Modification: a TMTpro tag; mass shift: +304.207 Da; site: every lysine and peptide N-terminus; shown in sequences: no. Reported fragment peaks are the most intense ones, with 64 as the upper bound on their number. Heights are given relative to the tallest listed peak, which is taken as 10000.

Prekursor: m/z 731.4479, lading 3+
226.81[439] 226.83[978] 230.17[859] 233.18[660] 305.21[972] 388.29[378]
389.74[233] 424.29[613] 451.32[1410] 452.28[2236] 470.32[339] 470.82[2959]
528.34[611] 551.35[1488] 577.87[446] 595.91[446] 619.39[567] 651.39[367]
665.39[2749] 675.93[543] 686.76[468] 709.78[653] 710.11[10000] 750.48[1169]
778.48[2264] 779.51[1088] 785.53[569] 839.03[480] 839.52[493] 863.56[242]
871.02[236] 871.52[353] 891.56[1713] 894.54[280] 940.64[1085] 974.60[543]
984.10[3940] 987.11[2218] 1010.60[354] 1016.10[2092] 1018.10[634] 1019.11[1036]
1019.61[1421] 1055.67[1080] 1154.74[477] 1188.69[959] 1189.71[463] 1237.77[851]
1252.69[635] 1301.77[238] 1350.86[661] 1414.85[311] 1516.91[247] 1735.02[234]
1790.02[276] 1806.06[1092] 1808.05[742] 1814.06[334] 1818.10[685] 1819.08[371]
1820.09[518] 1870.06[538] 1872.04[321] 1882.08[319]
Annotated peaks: 305.21 -> tag ion; 424.29 -> a1; 451.32 -> y1; 452.28 -> b1; 470.82 -> y3++; 528.34 -> y4++; 551.35 -> b2; 577.87 -> y5++; 619.39 -> y6-CH4SO++; 651.39 -> y6++; 665.39 -> b3; 710.11 -> precursor-CH4SO+++; 750.48 -> a4; 778.48 -> b4; 839.03 -> y10-CH4SO++; 863.56 -> a5; 871.02 -> y10++; 871.52 -> b10++; 891.56 -> b5; 940.64 -> y3; 974.60 -> b6-CH4SO; 1055.67 -> y4; 1154.74 -> y5; 1188.69 -> b8-CH4SO; 1237.77 -> y6-CH4SO; 1252.69 -> b8; 1301.77 -> y6; 1350.86 -> y7-CH4SO; 1414.85 -> y7
Proposed sequence: FVNILM(ox)VDGKK
Reliability: 99%
Modified residues: oxidation on M6
Calculated mass: 2191.3220 Da
Intensity explained: 59%

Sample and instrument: Proteins were subjected to digestion with trypsin. Mass spectrometer used: Orbitrap Fusion Lumos.